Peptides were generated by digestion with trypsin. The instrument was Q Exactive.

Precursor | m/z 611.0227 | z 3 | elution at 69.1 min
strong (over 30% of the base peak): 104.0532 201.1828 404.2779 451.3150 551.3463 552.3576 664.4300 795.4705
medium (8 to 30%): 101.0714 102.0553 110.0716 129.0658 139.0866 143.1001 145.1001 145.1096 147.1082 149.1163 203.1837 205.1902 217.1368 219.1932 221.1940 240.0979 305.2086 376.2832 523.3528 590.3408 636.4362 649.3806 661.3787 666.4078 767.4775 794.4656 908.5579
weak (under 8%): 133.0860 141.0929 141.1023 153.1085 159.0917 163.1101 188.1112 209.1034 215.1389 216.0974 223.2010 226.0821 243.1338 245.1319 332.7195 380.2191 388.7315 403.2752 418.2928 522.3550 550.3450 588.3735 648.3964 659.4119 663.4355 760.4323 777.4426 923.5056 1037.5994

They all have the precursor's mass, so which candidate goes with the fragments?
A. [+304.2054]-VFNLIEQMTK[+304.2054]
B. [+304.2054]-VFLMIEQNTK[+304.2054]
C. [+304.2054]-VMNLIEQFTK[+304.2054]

Candidate B. Tally of matched b and y ions: 4 for A, 11 for B and 3 for C.

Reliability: confident, 99%
Peak labels: imm(Q) at 101.0714; imm(E) at 102.0553; imm(M) at 104.0532; internal IE-CO at 215.1389; internal NT at 216.0974; internal LM-CO at 217.1368; internal IE at 243.1338; internal LM at 245.1319; cleaved tag at 305.2086; a1 at 376.2832; y4-H2O^2 at 388.7315; b1 at 404.2779; y1 at 451.3150; a2 at 523.3528; b2 at 551.3463; y2 at 552.3576; a3 at 636.4362; y3-H2O at 648.3964; y3-NH3 at 649.3806; b3 at 664.4300; y3 at 666.4078; a4 at 767.4775; y4-NH3 at 777.4426; y4 at 794.4656; b4 at 795.4705; b5 at 908.5579; y5 at 923.5056; b6 at 1037.5994